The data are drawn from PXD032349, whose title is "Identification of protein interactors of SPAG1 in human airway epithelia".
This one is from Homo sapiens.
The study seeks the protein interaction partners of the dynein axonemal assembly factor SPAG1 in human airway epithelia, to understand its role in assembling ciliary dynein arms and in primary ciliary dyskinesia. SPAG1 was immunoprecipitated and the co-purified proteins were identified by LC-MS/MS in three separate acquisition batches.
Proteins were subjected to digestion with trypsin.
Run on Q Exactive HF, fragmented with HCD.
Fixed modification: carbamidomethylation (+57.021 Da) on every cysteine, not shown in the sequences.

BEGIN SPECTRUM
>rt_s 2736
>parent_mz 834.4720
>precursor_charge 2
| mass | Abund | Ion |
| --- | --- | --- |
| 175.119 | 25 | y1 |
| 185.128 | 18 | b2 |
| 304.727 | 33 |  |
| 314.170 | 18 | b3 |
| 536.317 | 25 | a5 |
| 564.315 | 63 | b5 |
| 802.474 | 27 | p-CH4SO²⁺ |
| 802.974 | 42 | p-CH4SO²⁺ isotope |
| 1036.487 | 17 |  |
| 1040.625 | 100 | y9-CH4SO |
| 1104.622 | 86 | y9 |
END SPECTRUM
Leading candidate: ALELHPFSM[+15.9949]KPLLR, good
Modifications: oxidation on M9; Chemical formula: C77H126N20O19S; Calculated monoisotopic mass: 1666.9229 Da; Precursor error: +3.9 ppm; Bonds covered: 4 of 13; Residues whose order the peaks leave open: A1-L2, L4-H5, P6-L13